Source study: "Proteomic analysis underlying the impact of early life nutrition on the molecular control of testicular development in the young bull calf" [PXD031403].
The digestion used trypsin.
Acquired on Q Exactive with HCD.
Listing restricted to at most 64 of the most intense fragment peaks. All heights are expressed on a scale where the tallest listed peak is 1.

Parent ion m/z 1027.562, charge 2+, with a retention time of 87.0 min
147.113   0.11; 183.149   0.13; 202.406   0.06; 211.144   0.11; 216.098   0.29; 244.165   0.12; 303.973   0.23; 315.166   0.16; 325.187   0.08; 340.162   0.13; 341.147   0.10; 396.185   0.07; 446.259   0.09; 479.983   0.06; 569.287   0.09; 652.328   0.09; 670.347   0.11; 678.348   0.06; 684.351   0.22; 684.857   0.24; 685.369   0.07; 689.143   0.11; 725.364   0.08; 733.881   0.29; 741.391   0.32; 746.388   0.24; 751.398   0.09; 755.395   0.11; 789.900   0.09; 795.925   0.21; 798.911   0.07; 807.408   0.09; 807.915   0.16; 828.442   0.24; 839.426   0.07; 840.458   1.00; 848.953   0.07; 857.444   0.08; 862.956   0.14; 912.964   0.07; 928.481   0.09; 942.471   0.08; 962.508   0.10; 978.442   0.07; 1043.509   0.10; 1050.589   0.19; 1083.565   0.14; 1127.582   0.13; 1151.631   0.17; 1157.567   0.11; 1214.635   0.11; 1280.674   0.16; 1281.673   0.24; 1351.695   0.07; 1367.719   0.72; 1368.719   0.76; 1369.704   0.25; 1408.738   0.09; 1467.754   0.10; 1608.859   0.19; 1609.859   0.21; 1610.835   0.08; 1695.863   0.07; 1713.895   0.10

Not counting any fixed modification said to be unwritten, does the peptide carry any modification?
No reportable modification.

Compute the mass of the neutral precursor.
Computed: 2053.109 Da. Method: (m/z − 1.00728) × 2.

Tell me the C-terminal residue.
Leucine or isoleucine, written L/I.

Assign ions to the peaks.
[(315.17, "internal-VSQ"), (446.26, "y4"), (569.29, "internal-PLTEQ"), (741.39, "b7"), (746.39, "b14-H2O++"), (755.40, "b14++"), (795.93, "b15-H2O++"), (840.46, "b8"), (1050.59, "b10"), (1151.63, "b11"), (1280.67, "b12"), (1281.67, "b12 13C"), (1408.74, "b13"), (1608.86, "b15"), (1609.86, "b15 13C"), (1695.86, "b16")]

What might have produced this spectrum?
VALRGEDVPLTEQTVSQVL
Probability: 0.99

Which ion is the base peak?
The ion at m/z 840.458 is b8, corresponding to the first 8 residues (VALRGEDV), charge 1+.

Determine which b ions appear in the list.
b7, b8, b10, b11, b12, b13, b14, b15 and b16.